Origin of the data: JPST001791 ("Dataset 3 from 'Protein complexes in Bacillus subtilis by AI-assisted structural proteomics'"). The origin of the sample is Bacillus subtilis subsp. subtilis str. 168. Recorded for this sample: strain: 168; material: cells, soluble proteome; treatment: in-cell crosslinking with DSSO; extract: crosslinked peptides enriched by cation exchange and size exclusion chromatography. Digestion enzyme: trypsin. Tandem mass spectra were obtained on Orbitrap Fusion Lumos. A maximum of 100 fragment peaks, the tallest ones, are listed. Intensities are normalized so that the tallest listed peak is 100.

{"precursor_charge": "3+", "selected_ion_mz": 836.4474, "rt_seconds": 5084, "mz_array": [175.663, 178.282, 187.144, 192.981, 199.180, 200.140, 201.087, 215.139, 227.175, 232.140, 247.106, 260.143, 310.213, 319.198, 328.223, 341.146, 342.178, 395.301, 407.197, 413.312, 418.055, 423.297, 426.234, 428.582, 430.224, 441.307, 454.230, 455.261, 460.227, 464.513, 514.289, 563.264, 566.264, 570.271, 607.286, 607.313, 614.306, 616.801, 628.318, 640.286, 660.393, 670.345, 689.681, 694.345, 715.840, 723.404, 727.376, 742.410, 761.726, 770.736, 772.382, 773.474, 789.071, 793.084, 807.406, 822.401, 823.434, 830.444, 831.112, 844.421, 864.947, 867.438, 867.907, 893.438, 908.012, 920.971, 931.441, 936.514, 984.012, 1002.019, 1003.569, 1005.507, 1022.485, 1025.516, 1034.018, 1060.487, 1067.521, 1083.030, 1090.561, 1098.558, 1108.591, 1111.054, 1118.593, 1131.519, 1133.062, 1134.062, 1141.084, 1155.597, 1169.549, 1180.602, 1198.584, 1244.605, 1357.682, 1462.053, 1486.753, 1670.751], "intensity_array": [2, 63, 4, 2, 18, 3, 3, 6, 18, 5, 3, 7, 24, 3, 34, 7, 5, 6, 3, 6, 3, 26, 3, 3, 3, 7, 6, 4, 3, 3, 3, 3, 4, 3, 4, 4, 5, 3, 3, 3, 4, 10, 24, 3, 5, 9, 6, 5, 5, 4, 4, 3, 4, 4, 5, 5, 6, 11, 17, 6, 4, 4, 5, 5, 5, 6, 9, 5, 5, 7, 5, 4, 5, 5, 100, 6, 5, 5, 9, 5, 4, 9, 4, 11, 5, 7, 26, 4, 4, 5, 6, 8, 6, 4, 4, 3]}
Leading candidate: LLTLPENIQQLIAEGTLSM[Oxidation]GHGR
Posterior probability: 0.99
PTMs: oxidation on M19
Chemical formula: C108H183N31O35S
Monoisotopic mass: 2506.3214 Da
Mass error: -0.4 ppm
Explained intensity: 52%
Bonds covered: 11 of 22
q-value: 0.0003
Measured neutral mass: 2506.320 Da
Order taken from the database: P5-E6, N7-I8, G15-H21, G22-R23
Marked peaks: y2 (232.140) | y9 (931.441) | y10 (1060.487) | y11 (1131.519) | y11^2+ (566.264) | y12 (1244.605) | y13 (1357.682) | y15^2+ (807.406) | y17^2+ (920.971) | y19^2+ (1034.018) | y20^2+ (1090.561) | y20^3+ (727.376) | y21^2+ (1141.084) | b2 (227.175) | b3 (328.223) | b4 (441.307) | y9-64 (867.438) | y11-64 (1067.521) | y12-64 (1180.602) | y13-18^2+ (670.345) | y19-64^2+ (1002.019) | b3-18 (310.213) | b4-18 (423.297) | a2 (199.180) | a4 (413.312) | precursor-18^3+ (830.444) | int LT-28 (187.144) | int AE (201.087) | int LT (215.139) | int PEN (341.146) | int LPEN (454.230)